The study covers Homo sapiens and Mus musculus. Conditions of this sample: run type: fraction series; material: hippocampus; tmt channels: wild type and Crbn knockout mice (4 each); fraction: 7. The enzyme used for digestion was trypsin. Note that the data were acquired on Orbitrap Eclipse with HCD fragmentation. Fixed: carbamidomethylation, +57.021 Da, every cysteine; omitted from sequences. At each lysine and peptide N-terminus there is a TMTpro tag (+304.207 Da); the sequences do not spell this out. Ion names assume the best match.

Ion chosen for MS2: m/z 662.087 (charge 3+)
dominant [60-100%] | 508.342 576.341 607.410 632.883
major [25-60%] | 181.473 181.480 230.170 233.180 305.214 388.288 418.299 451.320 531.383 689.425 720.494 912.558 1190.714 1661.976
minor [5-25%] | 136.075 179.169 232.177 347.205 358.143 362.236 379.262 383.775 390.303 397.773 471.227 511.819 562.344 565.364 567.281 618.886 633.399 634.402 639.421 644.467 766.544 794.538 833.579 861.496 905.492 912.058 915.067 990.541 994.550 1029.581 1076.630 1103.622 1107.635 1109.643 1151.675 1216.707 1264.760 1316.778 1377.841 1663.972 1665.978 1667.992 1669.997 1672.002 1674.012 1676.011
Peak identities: 576.341 b5++, 508.342 y2, 632.883 b6++, 607.410 y3, 451.320 y1, 305.214 intact tag, 1190.714 y8, 689.425 b7++, 720.494 y4, 794.538 b2, 471.227 internal PMEL, 397.773 b2++, 1264.760 b6, 833.579 y5, 358.143 internal PME, 1151.675 b5, 511.819 b4++, 362.236 b1, 1377.841 b7, 766.544 a2, 1076.630 y7-NH3
Proposed sequence: GKPMELIVGK (confidence 0.99)
Modified residues: only the fixed ones
Chemical formula: C72[13C]21H161N15[15N]6O22S
Monoisotopic mass: 1983.2372 Da
Explained intensity: 50%
Bonds covered: 8 of 9
Organism: Mus musculus
Neutral mass: 1983.239 Da
Order taken from the database: P3-M4